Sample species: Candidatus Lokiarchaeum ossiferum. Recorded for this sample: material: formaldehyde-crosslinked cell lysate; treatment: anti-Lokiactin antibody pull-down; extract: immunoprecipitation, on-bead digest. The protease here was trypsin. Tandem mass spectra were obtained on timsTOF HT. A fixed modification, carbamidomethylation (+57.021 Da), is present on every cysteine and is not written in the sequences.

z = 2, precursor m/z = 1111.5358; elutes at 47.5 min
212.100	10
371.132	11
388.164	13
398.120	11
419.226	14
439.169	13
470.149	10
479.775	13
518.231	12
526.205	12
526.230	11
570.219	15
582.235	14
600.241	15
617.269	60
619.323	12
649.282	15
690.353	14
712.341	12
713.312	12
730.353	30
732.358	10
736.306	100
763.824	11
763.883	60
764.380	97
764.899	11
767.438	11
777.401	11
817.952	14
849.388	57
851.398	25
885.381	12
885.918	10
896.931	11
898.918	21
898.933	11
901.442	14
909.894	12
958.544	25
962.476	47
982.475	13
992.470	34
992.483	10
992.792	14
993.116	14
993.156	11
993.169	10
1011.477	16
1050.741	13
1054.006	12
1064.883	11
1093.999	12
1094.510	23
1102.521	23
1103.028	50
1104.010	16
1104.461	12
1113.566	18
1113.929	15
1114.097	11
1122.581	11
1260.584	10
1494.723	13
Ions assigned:
ion	m/z
y4	518.231
y6 +SM	736.306
y7 +L	849.388
y8 +I	962.476
b3 +QMQ	388.164
b5 +TQ	617.269
b6 +I	730.353
b11	1260.584
b5-NH3	600.241
b6-H2O	712.341
precursor-H2O^2+	1102.521
precursor-H2O^2+ 13C	1103.028
Candidate sequences: {"QMQTQISETNVILSMDNNR": "90%"}
Molecular formula: C89H152N28O34S2; Theoretical neutral mass: 2221.0467 Da; Precursor mass error: +4.6 ppm; Share of listed intensity explained: 34%; Cleavages seen: 7 of 18; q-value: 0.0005; Organism: Homo sapiens; Specificity: one end was not made by the enzyme